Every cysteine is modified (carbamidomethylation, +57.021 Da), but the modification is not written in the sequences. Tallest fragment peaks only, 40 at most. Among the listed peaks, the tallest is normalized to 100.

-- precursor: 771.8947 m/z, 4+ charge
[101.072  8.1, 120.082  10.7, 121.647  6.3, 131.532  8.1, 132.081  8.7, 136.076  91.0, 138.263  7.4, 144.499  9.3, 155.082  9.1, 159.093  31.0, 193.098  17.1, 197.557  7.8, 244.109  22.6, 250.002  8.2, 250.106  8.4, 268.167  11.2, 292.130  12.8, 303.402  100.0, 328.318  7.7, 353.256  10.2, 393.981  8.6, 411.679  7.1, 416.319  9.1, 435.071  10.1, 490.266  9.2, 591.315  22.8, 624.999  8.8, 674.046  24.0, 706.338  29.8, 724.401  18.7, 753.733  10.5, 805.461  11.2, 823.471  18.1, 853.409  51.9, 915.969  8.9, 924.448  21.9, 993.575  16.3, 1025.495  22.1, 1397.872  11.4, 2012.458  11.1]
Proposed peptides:
1. GPLINASAVLGYQGWLAGYQTAFDTQQSK | 90%
Molecular formula: C140H210N36O43 | Calculated mass: 3083.5352 Da | Backbone bonds with an ion: 11 of 28 | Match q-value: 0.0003 | From protein: Voltage-dependent anion-selective channel (porin, Q94920) | Location: 134-162 | Taxon: Drosophila melanogaster | Measured neutral mass: 3083.550 Da
Fragment matches: 490.266 is y4 | 591.315 is y5 | 706.338 is y6 | 853.409 is y7 | 924.448 is y8 | 1025.495 is y9 | 155.082 is b2 | 268.167 is b3 | 724.401 is b8 | 823.471 is b9 | 993.575 is b11 | 805.461 is b9-H2O | 244.109 is internal GW | 292.130 is internal YQ | 101.072 is Q immonium | 120.082 is F immonium | 136.076 is Y immonium | 159.093 is W immonium

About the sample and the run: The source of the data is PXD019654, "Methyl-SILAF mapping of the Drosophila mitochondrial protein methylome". The specimen is from Drosophila melanogaster. Digestion was done with trypsin. Fragmentation mode: HCD.